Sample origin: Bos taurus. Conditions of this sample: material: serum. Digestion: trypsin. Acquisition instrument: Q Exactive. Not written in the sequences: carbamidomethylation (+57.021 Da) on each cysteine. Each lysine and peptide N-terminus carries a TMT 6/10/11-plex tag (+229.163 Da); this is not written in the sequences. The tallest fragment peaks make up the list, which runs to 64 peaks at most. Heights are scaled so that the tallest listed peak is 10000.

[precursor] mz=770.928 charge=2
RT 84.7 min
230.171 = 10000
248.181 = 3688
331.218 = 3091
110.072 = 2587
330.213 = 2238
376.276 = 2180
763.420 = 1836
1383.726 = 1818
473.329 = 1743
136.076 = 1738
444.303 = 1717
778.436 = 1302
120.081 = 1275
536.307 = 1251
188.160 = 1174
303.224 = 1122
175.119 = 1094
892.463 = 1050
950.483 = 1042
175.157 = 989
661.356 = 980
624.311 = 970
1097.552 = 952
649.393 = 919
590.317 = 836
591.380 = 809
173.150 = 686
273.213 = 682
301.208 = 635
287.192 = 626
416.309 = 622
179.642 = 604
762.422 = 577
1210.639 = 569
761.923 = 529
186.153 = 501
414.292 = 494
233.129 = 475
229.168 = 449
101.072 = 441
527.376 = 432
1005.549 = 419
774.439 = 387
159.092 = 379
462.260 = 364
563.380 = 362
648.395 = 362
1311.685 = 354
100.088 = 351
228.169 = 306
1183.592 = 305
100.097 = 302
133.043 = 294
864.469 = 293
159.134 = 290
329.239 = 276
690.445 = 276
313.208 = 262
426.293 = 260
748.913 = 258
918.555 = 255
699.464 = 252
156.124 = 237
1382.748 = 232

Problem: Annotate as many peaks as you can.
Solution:
ion	m/z
y1+	376.276
y2+	536.307
y3+	649.393
y4+	778.436
y6+	950.483
y7+	1097.552
y8+	1210.639
b1+	331.218
b2+	444.303
b4+	648.395
b5+	763.420
b6+	892.463
b7+	1005.549
b2-H2O+	426.293
a1+	303.224
a2+	416.309
a3+	563.380
a6+	864.469
precursor-H2O++	761.923
Imm-F	120.081
Imm-C(cam)	133.043
cleaved tag	230.171
precursor-H2O++ isotope	762.422

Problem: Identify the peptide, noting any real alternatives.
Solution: TLFGDELCK
P(correct): 99%
Other contenders: none found

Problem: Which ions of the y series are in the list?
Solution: y1, y2, y3, y4, y6, y7 and y8.

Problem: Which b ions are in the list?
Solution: b1, b2, b4, b5, b6 and b7.

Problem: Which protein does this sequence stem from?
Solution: Albumin (ALB, P02769), residues 92 to 100.

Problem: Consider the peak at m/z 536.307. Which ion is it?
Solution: Ion y2+ is the peak at m/z 536.307: the last 2 residues (CK), charge 1+.